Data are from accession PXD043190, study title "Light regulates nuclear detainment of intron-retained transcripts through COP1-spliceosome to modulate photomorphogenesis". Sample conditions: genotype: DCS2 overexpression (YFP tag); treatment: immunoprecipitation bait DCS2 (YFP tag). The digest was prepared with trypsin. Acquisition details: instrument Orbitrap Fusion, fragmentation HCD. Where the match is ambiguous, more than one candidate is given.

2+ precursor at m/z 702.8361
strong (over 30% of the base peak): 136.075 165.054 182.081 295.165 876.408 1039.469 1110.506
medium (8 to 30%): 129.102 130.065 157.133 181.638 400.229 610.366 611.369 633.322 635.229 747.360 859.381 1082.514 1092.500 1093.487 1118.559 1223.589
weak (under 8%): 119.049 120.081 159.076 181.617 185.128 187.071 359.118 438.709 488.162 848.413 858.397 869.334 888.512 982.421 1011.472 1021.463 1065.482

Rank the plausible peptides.
KLFEDNEYALY
Posterior probability: 0.99

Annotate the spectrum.
120.081 is imm(F); 136.075 is imm(Y); 157.133 is int AL-CO; 182.081 is y1; 185.128 is int AL; 295.165 is y2; 359.118 is int EDN; 438.709 is b7^2+; 488.162 is int EDNE; 633.322 is b5; 747.360 is b6; 848.413 is a7; 858.397 is b7-H2O; 859.381 is b7-NH3; 876.408 is b7; 1011.472 is a8; 1021.463 is b8-H2O; 1039.469 is b8; 1082.514 is a9; 1092.500 is b9-H2O; 1093.487 is b9-NH3; 1110.506 is b9; 1223.589 is b10

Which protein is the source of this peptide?
V-type proton ATPase subunit C (VHA-C, Q9SDS7), residues 214 to 224 (not unique: other genes encoding it, 1).

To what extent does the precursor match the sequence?
Error -2.3 ppm vs. calculated m/z 702.8377.

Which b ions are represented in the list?
b5, b6, b7, b8, b9 and b10.

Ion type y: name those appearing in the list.
y1 and y2.